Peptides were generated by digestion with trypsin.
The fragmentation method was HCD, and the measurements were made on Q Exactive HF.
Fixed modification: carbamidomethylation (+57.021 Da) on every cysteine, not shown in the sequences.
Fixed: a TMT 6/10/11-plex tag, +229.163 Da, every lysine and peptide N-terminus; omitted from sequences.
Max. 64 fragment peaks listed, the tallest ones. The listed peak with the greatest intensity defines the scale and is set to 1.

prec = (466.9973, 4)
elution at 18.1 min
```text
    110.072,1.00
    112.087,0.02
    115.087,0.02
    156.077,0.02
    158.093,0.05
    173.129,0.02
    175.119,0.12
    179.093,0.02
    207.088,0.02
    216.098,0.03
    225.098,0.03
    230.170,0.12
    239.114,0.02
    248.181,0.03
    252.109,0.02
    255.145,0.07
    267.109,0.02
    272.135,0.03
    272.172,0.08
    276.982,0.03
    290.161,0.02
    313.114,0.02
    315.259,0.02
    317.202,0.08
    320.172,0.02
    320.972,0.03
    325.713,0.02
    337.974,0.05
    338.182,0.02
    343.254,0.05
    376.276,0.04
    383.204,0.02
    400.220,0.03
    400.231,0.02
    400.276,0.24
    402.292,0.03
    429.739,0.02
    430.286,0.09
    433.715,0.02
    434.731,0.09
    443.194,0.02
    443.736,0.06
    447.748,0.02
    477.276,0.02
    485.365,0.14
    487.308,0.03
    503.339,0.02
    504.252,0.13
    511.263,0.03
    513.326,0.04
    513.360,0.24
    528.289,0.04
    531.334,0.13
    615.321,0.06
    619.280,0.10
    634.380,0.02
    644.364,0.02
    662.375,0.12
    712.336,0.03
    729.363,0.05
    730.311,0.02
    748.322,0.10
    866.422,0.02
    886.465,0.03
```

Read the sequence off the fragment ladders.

Precursor (4+) at m/z 466.9973: neutral mass 1863.960 Da.

y ions: C-terminus first, starting mass water plus a proton (19.018):
y1 175.119: +156.101 = R
y2 272.172: +97.053 = P
y3 400.231: +128.059 = Q
y4 528.289: +128.058 = Q
y5 615.321: +87.032 = S
y6 729.363: +114.042 = N
y7 866.422: +137.059 = H
The last y ion falls 998.55 short of MH+, which corresponds to a stretch that the mass alone does not identify

b fragments, read from the N-terminus, starting with one proton (1.007):
b1 317.202: +316.195 = S with the terminal +229.16
b2 430.286: +113.084 = L/I
b3 531.334: +101.048 = T
b4 662.375: +131.041 = M
b6 886.465: +224.090 = a gap (could be H + S, in either order)

Joining the ladders at b 886.465 and y 866.422: 113.09 = L/I

Partial sequence: SLTM<224.090>LHNSQQPR. Each L may be isoleucine.

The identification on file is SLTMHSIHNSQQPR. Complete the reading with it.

224.090: HS, 224.091 by calculation
The whole peptide comes to 1863.958 Da, against 1863.960 measured.

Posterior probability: 0.99
Interpreted peaks:
- 175.119: y1
- 272.172: y2
- 400.231: y3
- 528.289: y4
- 615.321: y5
- 729.363: y6
- 866.422: y7
- 433.715: y7++
- 317.202: b1
- 430.286: b2
- 531.334: b3
- 662.375: b4
- 400.220: b5++
- 886.465: b6
- 443.736: b6++
- 158.093: y1-NH3
- 255.145: y2-NH3
- 383.204: y3-NH3
- 511.263: y4-NH3
- 712.336: y6-NH3
- 513.326: b3-H2O
- 644.364: b4-H2O
- 434.731: b6-H2O++
- 402.292: a2
- 503.339: a3
- 634.380: a4
- 207.088: internal HS-H2O
- 216.098: internal SQ
- 225.098: internal HS
- 252.109: internal HN
- 320.172: internal HSI-H2O
- 338.182: internal HSI
- 110.072: imm. H
- 112.087: imm. R-NH3
- 230.170: tag ion